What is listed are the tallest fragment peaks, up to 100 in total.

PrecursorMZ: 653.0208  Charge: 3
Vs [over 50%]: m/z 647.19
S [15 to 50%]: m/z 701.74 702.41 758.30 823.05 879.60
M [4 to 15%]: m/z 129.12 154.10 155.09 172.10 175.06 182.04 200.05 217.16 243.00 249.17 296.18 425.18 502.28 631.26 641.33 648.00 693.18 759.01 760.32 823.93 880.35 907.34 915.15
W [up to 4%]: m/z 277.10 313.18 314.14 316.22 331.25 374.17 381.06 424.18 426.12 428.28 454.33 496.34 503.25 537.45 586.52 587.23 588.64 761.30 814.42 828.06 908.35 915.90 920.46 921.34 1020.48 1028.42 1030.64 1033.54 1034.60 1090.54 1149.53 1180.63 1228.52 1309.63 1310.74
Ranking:
1. QALELPRELFEEQAKR	0.99
Modified residues: none; Theoretical neutral mass: 1956.0429 Da; Precursor error: -1.2 ppm; Share of listed intensity explained: 69%; Bond coverage: 14 of 15; Precursor neutral mass: 1956.041 Da
Ion assignments:
172.10  a2
175.06  y1
182.04  b2-H2O
200.05  b2
296.18  b3-NH3
313.18  b3
374.17  y3
424.18  b4-H2O
425.18  b4-NH3
426.12  b4-NH3 iso1
454.33  y7++
502.28  y4
503.25  y4 iso1
631.26  y5
647.19  precursor-H2O+++
701.74  y11++
758.30  y12++
760.32  y6
761.30  y6 iso1
823.05  y13++
828.06  b14++
879.60  y14++
907.34  y7
908.35  y7 iso1
915.15  y15++
920.46  b8-NH3
921.34  b8-NH3 iso1
1020.48  y8
1033.54  b9-NH3
1034.60  b9-NH3 iso1
1149.53  y9

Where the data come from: Digestion: trypsin. Fragmentation: HCD; instrument: Orbitrap Fusion. The fragment scans are low resolution (about ±0.5 m/z).